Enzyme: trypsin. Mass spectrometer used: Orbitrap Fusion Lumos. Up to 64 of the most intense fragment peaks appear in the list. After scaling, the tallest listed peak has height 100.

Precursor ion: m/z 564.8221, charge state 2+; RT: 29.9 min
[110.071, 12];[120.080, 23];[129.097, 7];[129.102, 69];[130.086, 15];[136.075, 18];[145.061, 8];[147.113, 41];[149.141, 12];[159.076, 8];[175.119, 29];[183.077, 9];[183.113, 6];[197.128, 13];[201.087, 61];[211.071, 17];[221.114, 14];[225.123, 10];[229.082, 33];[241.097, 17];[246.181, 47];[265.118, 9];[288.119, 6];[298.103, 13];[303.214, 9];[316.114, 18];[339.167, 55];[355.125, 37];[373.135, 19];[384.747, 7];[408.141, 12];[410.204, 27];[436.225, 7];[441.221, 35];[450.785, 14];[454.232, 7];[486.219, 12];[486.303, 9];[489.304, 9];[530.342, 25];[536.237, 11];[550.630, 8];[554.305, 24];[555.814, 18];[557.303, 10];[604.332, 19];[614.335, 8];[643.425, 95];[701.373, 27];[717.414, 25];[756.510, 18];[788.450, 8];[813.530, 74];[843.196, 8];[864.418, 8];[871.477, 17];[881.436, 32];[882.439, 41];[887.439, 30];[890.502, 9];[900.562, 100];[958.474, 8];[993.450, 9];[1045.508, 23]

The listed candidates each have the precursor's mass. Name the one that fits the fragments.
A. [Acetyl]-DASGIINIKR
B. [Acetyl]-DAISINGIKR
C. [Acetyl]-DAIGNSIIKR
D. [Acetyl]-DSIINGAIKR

A.

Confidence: 85%
Marked peaks: 900.562 [y8], 643.425 [y5], 813.530 [y7], 201.087 [a2], 355.125 [b4-18], 229.082 [b2], 175.119 [y1], 530.342 [y4], 373.135 [b4], 555.814 [prec-18(2+)], 756.510 [y6], 316.114 [b3], 211.071 [b2-18], 450.785 [y8(2+)], 298.103 [b3-18], 486.219 [b5], 486.303 [y9(2+)], 303.214 [y2], 145.061 [internal SG], 159.076 [internal AS], 288.119 [a3]